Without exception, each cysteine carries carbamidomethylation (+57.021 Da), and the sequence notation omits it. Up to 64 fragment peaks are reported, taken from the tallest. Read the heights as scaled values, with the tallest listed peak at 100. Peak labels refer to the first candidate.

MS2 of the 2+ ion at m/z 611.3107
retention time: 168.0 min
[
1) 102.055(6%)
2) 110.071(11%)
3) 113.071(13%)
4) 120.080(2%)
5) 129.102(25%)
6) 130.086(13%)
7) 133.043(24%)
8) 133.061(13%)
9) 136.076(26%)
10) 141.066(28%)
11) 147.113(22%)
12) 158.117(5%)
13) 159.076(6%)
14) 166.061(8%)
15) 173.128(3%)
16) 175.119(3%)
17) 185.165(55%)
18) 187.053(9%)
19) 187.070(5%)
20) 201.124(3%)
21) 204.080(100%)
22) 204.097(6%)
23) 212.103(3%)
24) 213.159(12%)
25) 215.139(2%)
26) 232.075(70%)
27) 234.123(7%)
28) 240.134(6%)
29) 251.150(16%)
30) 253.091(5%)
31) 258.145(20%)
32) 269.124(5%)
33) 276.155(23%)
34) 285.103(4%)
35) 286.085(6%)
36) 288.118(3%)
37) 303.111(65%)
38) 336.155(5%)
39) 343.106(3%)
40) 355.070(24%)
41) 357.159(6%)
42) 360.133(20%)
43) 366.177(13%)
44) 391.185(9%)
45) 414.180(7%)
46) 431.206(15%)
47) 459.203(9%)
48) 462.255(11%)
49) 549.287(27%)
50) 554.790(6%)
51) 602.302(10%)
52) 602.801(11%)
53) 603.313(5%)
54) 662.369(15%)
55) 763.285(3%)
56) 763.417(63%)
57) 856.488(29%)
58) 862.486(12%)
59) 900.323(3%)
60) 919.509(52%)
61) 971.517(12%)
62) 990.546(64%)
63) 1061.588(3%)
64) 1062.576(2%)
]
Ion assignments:
  147.113 y1+
  276.155 y2+
  462.255 y4+
  549.287 y5+
  662.369 y6+
  763.417 y7+
  862.486 y8+
  919.509 y9+
  990.546 y10+
  1061.588 y11+
  232.075 b2+
  303.111 b3+
  360.133 b4+
  459.203 b5+
  129.102 y1-H2O+
  130.086 y1-NH3+
  258.145 y2-H2O+
  285.103 b3-H2O+
  133.043 a1+
  204.080 a2+
  431.206 a5+
  602.302 parent-H2O++
  602.801 parent-NH3++
  173.128 int. VT-CO
  201.124 int. VT
  215.139 int. TI
  102.055 imm E
Putative peptide: CAAGVTISSVEK
Confidence: 99%
Modifications: only the fixed ones; Elemental formula: C50H88N14O19S; Precursor error: -0.2 ppm; Share of listed intensity explained: 65%; Protein match: Pyrroline-5-carboxylate reductase 2 (PYCR2, Q96C36); Location: 95-106; Species: Homo sapiens; Observed mass: 1220.607 Da

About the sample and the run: The sample was sourced from Homo sapiens. Kinase enrichment with multidrug inhibitor beads (MIB), tryptic digestion, LC-MS/MS on a 2 m monolithic silica-C18 column with a Q Exactive, data-dependent acquisition. Sample details: extract: multidrug inhibitor bead kinase enrichment; method: 2 m monolithic silica-C18 column, Q Exactive. Fragmentation type: HCD.